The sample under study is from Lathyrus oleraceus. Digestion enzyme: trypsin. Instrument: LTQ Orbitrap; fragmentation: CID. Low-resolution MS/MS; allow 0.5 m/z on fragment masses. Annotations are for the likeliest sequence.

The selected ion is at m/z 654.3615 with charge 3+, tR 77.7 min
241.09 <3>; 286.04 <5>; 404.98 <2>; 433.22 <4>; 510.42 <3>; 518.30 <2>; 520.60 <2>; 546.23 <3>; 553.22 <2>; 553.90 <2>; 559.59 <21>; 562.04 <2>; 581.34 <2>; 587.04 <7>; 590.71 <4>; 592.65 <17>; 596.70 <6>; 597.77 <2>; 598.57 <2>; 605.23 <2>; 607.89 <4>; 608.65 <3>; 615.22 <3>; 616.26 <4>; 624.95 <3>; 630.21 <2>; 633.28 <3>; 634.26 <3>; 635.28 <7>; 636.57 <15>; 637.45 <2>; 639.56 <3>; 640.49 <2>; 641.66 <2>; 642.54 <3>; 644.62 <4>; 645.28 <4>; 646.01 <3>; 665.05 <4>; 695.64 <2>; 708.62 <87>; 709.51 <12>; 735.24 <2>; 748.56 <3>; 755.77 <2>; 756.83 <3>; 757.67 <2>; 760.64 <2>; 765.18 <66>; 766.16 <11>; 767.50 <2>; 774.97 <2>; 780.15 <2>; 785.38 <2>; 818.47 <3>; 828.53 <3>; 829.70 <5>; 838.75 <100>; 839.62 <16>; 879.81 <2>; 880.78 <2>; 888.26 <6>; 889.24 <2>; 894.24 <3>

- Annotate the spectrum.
  607.89 -> y10++, 636.57 -> y11++, 665.05 -> y12++, 708.62 -> y13++, 765.18 -> y14++, 838.75 -> y15++, 592.65 -> y16+++, 286.04 -> b3, 433.22 -> b4, 546.23 -> b5, 633.28 -> b6, 559.59 -> y9++ or y15+++

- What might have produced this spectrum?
  #1 DAVFLSGGPEYKVPLGRR, 99%